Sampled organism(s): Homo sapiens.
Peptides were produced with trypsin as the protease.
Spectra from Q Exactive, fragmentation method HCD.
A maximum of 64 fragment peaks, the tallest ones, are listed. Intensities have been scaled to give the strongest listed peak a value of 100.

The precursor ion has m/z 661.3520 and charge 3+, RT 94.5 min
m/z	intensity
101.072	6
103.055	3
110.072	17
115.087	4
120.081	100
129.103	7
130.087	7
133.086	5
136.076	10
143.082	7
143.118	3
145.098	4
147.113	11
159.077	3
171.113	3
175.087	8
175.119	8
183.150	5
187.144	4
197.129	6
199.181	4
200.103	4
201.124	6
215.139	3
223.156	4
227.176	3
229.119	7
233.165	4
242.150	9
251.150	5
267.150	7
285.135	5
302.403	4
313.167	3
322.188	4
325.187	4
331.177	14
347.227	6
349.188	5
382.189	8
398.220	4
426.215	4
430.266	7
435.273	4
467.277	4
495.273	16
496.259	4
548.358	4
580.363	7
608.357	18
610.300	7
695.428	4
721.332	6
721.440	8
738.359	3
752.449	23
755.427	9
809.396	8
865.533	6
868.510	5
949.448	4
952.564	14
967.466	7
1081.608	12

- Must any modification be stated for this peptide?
  Yes. Modification(s): oxidation on W15.

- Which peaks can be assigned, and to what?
  147.113 is y1 +K, 349.188 is y2 +W[+15.9949], 496.259 is y3 +F, 610.300 is y4 +N, 738.359 is y5 +Q, 809.396 is y6 +A, 967.466 is y8 +GT, 495.273 is b4, 608.357 is b5 +L, 721.440 is b6 +I, 868.510 is b7 +F, 129.103 is y1-18, 130.087 is y1-17, 331.177 is y2-18, 721.332 is y5-17, 949.448 is y8-18, 183.150 is a2, 467.277 is a4, 580.363 is a5, 159.077 is GT internal, 199.181 is LI-28 internal, 200.103 is AQ internal, 223.156 is HL-28 internal, 227.176 is LI internal, 251.150 is HL internal, 285.135 is FH internal, 382.189 is PFH internal, 398.220 is FHL internal, 755.427 is PFHLIF internal, 101.072 is imm(Q), 110.072 is imm(H), 120.081 is imm(F)

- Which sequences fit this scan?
  1. LPFHLIFFGTAQNFW[+15.9949]K [0.90]